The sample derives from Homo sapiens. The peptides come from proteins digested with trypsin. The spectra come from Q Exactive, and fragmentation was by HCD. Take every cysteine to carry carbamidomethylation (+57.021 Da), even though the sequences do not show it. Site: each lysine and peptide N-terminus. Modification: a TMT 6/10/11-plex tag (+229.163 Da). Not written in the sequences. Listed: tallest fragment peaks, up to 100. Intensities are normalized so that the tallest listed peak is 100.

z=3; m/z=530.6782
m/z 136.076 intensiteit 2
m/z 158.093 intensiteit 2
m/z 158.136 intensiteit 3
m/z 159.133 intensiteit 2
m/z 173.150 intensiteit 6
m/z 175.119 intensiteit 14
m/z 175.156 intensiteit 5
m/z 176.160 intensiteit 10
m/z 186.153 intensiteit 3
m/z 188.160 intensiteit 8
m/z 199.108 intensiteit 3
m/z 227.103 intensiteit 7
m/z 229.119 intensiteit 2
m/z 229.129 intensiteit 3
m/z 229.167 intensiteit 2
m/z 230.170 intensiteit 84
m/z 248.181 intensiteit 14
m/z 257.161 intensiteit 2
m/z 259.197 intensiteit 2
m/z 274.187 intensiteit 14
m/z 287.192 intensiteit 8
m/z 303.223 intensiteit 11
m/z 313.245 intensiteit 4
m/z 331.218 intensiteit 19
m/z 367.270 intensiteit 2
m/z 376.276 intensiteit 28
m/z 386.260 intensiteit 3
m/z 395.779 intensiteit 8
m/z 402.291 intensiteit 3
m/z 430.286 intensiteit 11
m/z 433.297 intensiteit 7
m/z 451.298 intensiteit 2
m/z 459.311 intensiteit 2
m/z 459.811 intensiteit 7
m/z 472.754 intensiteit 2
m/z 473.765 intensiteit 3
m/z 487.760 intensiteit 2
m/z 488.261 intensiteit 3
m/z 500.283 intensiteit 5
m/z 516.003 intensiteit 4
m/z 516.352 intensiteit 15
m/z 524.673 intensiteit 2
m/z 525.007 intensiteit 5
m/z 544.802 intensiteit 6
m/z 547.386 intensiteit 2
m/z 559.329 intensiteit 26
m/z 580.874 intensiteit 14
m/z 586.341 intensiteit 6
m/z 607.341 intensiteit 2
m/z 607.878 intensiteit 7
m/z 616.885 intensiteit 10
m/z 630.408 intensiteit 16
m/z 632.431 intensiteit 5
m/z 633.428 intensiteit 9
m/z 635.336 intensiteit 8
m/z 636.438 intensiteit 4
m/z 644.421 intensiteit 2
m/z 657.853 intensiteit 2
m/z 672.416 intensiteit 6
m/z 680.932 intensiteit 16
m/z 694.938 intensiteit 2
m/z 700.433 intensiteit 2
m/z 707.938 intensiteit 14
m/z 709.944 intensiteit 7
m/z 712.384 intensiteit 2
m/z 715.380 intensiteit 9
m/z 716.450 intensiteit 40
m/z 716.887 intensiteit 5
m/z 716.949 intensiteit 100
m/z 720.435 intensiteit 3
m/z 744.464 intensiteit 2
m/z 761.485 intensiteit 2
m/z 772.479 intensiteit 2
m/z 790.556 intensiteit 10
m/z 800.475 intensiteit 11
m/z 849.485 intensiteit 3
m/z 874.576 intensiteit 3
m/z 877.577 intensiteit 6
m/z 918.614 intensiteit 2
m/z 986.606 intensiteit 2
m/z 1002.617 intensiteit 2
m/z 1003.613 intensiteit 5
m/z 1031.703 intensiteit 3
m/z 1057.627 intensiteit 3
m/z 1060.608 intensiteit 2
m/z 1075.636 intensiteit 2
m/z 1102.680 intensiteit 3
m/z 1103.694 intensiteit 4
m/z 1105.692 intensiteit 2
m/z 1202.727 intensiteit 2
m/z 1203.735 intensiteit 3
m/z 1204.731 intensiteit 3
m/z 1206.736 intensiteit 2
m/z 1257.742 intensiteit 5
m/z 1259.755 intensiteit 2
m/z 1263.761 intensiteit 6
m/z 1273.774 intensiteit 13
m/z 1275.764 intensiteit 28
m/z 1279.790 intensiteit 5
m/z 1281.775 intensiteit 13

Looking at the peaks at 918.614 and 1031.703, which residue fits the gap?
gap=113.089; residue=leucine or isoleucine (L/I); residue mass=113.084

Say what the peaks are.
376.28 is y1, 367.27 is y2 2+, 790.56 is y3, 395.78 is y3 2+, 918.61 is y4, 459.81 is y4 2+, 1031.70 is y5, 516.35 is y5 2+, 580.87 is y6 2+, 630.41 is y7 2+, 331.22 is b1, 430.29 is b2, 559.33 is b3, 672.42 is b4, 800.48 is b5, 607.88 is b7 2+, 451.30 is y4-NH3 2+, 303.22 is a1, 402.29 is a2, 644.42 is a4, 772.48 is a5, 524.67 is p-H2O 3+, 525.01 is p-NH3 3+, 230.17 is whole tag

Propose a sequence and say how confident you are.
TVELQGKK
How sure: almost certain

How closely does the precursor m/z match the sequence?
The calculated m/z equals 530.6780; accordingly, the error equals +0.4 ppm.